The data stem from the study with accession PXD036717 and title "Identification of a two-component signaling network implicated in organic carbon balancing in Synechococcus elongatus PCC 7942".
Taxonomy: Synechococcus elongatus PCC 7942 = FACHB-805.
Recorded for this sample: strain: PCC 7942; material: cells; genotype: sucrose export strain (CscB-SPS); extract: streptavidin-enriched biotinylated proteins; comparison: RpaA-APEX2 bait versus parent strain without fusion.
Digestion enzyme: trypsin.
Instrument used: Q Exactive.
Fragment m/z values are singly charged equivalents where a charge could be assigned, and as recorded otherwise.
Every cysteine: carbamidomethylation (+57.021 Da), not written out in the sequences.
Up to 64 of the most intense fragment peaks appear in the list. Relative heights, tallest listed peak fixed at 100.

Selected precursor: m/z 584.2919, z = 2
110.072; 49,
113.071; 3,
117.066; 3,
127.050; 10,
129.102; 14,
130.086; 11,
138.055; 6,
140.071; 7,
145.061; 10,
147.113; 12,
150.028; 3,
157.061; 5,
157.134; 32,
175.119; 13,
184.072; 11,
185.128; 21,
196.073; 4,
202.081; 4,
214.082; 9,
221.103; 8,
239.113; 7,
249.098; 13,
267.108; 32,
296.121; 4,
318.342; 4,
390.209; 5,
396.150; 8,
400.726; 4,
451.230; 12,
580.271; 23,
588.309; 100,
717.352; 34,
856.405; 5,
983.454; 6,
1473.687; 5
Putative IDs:
1) ALEHEPTSQR (firm, 99%)
Modifications: none
Molecular formula: C48H78N16O18
Calculated mass: 1166.5680 Da
Error: +1.1 ppm
Matched intensity: 71%
Cleavages seen: 5 of 9
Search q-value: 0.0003
Observed mass: 1166.569 Da
Order not shown by the fragments: A1-L2, E3-H4, P6-T7, S8-Q9
Fragment ions:
mz,ion
588.31,y5
110.07,immonium H
717.35,y6
157.13,a2
267.11,EH internal
580.27,b5
185.13,b2
175.12,y1
249.10,EH-H2O internal
451.23,b4
396.15,EHE internal
239.11,EH-CO internal
983.45,y8
390.21,y3